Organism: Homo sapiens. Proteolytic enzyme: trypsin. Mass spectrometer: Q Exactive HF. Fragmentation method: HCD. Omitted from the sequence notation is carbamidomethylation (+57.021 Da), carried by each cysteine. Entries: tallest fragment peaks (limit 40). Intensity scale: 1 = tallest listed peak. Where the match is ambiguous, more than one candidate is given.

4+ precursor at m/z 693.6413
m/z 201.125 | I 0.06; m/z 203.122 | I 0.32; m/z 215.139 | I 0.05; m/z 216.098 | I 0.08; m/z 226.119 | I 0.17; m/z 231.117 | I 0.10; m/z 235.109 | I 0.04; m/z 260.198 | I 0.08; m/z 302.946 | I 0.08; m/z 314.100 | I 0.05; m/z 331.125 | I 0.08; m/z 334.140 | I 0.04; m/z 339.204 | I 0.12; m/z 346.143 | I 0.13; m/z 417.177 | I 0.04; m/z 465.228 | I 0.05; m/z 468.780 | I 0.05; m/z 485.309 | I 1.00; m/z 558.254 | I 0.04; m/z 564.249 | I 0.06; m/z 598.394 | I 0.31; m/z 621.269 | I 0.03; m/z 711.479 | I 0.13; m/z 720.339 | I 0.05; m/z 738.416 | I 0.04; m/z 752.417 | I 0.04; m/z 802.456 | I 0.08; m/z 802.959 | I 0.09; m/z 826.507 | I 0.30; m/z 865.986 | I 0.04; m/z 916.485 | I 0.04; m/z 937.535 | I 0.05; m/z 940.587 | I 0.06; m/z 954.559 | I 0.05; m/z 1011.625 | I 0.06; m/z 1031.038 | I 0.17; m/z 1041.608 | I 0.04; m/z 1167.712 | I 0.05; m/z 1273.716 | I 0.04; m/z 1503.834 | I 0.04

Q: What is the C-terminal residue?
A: Lysine, K.

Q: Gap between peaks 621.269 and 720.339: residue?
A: Delta = 99.070; match: valine (V) (residue mass 99.068).

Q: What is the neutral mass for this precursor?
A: By the relation M = (m/z − 1.00728) × 4, M is 2770.536 Da.

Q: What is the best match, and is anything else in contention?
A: MVDFAGVKDKVTLVVGASQDIIPQLK
Confidence in the match: 0.99
Not ruled out: none found

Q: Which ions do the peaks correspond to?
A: 201.125 -> int VT | 203.122 -> a2 | 215.139 -> int TL | 216.098 -> int SQ | 226.119 -> int PQ | 231.117 -> b2 | 260.198 -> y2 | 331.125 -> int SQD | 334.140 -> int DFA | 339.204 -> int IPQ | 346.143 -> b3 | 468.780 -> y8-H2O++ | 485.309 -> y4 | 564.249 -> b5 | 598.394 -> y5 | 621.269 -> b6 | 711.479 -> y6 | 720.339 -> b7 | 752.417 -> b14++ | 826.507 -> y7 | 865.986 -> b17++ | 937.535 -> y8-NH3 | 954.559 -> y8 | 1031.038 -> b20++ | 1041.608 -> y9 | 1503.834 -> b14

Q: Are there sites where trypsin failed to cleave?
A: 2 missed, following K8 and K10.